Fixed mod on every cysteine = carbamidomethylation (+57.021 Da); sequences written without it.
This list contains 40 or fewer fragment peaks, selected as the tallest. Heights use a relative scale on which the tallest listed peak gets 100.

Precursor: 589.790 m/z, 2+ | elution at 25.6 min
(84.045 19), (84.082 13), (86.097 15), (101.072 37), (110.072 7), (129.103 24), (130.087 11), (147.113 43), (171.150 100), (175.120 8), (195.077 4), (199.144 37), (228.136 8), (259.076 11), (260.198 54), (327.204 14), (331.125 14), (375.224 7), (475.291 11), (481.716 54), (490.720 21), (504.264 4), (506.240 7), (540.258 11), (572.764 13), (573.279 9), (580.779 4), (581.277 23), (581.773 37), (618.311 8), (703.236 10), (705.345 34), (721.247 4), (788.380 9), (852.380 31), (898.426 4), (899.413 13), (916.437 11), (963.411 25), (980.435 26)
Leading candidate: VVQM(ox)SNEDIK
Reliability: 99%
Calculated monoisotopic mass: 1177.5649 Da
Cleavages seen: 9 of 9
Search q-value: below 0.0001
Protein's organism: Mus musculus
Ion assignments:
mz,ion
84.05,E-18 immonium
84.08,K-17 immonium
86.10,L/I immonium
101.07,Q immonium
129.10,y1-18
130.09,y1-17
147.11,y1
171.15,a2
199.14,b2
228.14,int VQ
260.20,y2
327.20,b3
331.13,int SNE
375.22,y3
481.72,y8-18^2
490.72,y8^2
504.26,y4
540.26,y9^2
580.78,precursor-18^2
581.28,precursor-17^2
618.31,y5
705.35,y6
788.38,y7-64
852.38,y7
916.44,y8-64
963.41,y8-17
980.44,y8

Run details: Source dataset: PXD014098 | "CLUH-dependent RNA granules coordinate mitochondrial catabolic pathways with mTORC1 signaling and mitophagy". Sample: Mus musculus. Sample details: material: primary hepatocytes; genotype: liver-specific Cluh knockout. Protease for the digest: trypsin. These are HCD spectra acquired on Q Exactive.